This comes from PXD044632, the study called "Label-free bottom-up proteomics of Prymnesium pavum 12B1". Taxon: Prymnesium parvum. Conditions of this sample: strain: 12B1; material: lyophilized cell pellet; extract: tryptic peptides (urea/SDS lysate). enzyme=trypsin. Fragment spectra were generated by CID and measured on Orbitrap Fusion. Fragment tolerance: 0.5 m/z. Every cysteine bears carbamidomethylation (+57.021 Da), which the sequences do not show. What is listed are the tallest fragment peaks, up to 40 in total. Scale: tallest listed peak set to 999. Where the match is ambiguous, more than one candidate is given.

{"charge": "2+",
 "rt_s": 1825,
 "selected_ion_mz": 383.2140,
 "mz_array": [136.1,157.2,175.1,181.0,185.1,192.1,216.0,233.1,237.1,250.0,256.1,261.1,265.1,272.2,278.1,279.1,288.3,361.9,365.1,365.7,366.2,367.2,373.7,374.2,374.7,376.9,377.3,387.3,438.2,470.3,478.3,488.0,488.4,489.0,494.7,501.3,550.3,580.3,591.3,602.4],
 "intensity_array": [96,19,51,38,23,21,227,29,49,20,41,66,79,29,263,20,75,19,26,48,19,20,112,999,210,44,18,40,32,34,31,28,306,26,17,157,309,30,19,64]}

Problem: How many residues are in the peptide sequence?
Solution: Its length is 7 residues.

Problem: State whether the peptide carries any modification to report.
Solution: No modifications to list.

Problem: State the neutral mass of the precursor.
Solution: By the relation M = (m/z − 1.00728) × 2, M is 764.413 Da.

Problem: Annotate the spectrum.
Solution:
imm(Y)	136.1
y1+	175.1
b3+	216.0
y2+	288.3
precursor-H2O++	374.2
y3+	387.3
b5+	478.3
y4+	550.3
b6+	591.3

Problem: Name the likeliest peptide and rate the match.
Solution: ASGYVLR 90%; alternatively YASGVLR 5%